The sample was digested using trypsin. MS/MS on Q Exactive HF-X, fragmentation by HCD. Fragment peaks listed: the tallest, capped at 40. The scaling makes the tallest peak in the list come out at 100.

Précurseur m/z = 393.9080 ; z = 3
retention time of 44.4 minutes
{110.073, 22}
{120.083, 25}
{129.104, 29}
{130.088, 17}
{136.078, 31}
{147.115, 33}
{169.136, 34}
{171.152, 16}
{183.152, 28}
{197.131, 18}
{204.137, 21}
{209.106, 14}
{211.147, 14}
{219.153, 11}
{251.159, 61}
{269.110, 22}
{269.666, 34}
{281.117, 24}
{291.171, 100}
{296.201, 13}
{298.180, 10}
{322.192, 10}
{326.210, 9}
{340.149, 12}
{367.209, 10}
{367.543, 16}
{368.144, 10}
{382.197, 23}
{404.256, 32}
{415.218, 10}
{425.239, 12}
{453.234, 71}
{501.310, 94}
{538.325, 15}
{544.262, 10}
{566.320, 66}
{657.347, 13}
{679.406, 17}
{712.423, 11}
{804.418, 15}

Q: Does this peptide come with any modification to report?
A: No reportable modification.

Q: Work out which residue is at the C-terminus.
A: Lysine, i.e. K.

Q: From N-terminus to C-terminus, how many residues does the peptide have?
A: Its length is 11 residues.

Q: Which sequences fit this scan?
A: IMHAILPISGK
Confidence in the match: 99%
Not ruled out: none close

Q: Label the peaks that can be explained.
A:
110.073: imm H
129.104: y1-H2O
130.088: y1-NH3
147.115: y1
183.152: int. LP-CO
204.137: y2
209.106: int. HA
211.147: int. LP
251.159: y5(2+)
269.110: int. MH
291.171: y3
298.180: int. PIS
322.192: int. HAI
340.149: int. MHA
382.197: b3
404.256: y4
425.239: a4
453.234: b4
501.310: y5
538.325: a5
566.320: b5
679.406: b6

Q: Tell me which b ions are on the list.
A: b3, b4, b5 and b6.